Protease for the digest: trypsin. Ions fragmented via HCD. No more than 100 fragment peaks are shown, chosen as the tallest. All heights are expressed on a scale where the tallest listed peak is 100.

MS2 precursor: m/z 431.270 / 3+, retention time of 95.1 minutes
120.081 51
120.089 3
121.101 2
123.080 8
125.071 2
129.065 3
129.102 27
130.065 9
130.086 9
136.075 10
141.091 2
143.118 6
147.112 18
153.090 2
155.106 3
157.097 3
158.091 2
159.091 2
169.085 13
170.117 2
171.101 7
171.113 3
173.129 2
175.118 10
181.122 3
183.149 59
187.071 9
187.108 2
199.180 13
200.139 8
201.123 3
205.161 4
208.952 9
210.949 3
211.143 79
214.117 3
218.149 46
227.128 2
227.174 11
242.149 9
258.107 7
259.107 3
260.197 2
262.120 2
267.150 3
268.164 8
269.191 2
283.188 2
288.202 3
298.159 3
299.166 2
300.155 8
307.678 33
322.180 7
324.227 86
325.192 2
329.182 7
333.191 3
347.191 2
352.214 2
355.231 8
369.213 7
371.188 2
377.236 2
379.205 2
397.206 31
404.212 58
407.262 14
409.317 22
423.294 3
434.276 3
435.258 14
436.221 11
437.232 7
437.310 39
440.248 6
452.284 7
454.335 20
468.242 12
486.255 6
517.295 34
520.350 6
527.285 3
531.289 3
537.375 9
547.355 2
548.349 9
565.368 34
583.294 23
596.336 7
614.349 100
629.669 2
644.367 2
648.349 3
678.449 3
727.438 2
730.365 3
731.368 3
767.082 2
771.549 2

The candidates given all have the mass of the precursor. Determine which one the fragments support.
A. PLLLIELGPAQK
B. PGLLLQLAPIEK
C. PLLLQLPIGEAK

C: PLLLQLPIGEAK. Tally of matched b and y ions: 4 for A, 2 for B and 13 for C.

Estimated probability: 0.99
Interpreted peaks:
614.349 → y6
324.227 → b3
211.143 → b2
183.149 → a2
404.212 → y4
218.149 → y2
437.310 → b4
517.295 → y5
565.368 → b5
307.678 → y6(2+)
397.206 → internal PIGE
129.102 → y1-H2O
409.317 → a4
147.112 → y1
199.180 → internal LL-CO
468.242 → internal PIGEA
227.174 → internal LL
187.071 → internal GE
130.086 → y1-NH3
537.375 → a5
242.149 → internal LQ
300.155 → internal IGE
355.231 → internal LLQ
268.164 → internal PIG
200.139 → y2-H2O
258.107 → internal GEA
452.284 → internal LQLP
596.336 → y6-H2O
329.182 → y3-H2O
143.118 → internal IG-CO
201.123 → y2-NH3
171.113 → internal IG
678.449 → b6
727.438 → y7
547.355 → b5-H2O
371.188 → internal IGEA
299.166 → y6-NH3(2+)
347.191 → y3